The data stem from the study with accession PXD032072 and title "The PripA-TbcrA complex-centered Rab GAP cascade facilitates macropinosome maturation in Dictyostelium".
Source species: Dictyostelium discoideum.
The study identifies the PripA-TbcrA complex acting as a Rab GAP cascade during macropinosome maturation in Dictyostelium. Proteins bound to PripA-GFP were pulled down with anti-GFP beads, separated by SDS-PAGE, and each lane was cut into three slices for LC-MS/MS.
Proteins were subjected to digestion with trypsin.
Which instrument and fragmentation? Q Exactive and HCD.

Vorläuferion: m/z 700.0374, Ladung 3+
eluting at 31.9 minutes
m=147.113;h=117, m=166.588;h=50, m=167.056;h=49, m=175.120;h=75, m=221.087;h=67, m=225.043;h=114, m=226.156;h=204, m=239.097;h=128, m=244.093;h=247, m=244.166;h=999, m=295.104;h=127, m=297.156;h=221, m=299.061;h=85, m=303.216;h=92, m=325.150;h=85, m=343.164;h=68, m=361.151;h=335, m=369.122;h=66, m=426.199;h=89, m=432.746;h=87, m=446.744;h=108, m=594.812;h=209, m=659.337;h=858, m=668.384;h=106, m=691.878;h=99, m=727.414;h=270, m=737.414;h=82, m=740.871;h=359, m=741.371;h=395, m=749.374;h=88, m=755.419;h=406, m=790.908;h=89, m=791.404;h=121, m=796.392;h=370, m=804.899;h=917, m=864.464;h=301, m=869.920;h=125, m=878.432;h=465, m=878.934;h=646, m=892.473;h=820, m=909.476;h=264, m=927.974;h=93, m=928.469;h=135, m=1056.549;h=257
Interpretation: RGNIVQSHPAQEYQFVPK
Probability correct: 0.99
Not ruled out: none close
Formula: C94H144N28O27; Matched intensity: 71%; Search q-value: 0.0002; From protein: Protein DD3-3 (DD3-3, Q58A42); Residues: 399-416; Observed mass: 2097.090 Da; Order taken from the database: R1-Q6, P9-Q11
Peak assignments: 147.11 -> y1+, 226.16 -> y2-H2O+, 244.17 -> y2+, 297.16 -> internal PAQ, 426.20 -> internal PAQE, 446.74 -> b8++, 594.81 -> b11++, 659.34 -> b12++, 668.38 -> b6+, 737.41 -> b7-H2O+, 740.87 -> b13++, 741.37 -> b13++ 13C, 755.42 -> b7+, 796.39 -> b14-NH3++, 804.90 -> b14++, 869.92 -> b15-NH3++, 878.43 -> b15++, 878.93 -> b15++ 13C, 892.47 -> b8+, 927.97 -> b16++, 928.47 -> b16++ 13C